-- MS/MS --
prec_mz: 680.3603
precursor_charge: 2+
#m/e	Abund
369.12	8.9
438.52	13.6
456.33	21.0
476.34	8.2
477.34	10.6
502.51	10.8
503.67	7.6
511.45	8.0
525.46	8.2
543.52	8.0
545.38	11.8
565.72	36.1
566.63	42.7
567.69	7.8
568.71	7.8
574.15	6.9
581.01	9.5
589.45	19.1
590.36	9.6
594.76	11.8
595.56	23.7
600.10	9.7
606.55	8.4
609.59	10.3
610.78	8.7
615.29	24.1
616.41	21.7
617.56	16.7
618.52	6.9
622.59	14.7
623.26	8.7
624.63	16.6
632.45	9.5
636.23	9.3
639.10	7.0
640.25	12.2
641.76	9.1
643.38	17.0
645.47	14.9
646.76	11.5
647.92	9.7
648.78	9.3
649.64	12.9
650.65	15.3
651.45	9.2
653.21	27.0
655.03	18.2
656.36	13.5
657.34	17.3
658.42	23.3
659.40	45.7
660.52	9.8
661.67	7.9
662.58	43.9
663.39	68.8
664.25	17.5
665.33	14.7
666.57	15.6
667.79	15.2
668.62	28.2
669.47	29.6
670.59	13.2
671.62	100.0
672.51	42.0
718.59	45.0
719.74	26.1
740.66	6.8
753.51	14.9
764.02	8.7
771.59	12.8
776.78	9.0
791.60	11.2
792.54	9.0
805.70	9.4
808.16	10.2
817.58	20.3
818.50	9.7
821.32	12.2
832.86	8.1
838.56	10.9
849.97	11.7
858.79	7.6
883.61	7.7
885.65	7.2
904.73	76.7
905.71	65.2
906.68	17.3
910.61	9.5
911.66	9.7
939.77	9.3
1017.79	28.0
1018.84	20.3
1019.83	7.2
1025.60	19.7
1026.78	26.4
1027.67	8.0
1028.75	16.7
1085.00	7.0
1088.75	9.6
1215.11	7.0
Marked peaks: y5 at 502.51, y6 at 589.45, y7 at 718.59, y8 at 817.58, y9 at 904.73, y10 at 1017.79, y11 at 1088.75, b5 at 456.33, b6 at 543.52, b8 at 771.59, b9 at 858.79, b5-H2O at 438.52, b6-H2O at 525.46, b8-H2O at 753.51, parent-H2O(2+) at 671.62, y6 13C at 590.36, y7 13C at 719.74, y8 13C at 818.50, y10 13C at 1018.84
Candidates, best first:
1) EAAAISVESGGLQK	99%
Formula: C57H98N16O22; Matched intensity: 27%; Cleavages seen: 7 of 13; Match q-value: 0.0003; Measured neutral mass: 1358.706 Da; Residues whose order the peaks leave open: E1-A3, G10-K14

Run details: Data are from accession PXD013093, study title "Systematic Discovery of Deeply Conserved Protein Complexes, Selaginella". Biological source: Selaginella moellendorffii. The sample: run type: fraction series; material: green tissue; extract: native protein extract, size exclusion chromatography; fraction: SEC fraction 06. Enzymatic digestion was performed using trypsin. MS used: Orbitrap Fusion Lumos. Fragment masses are of low resolution, good to about 0.5 m/z.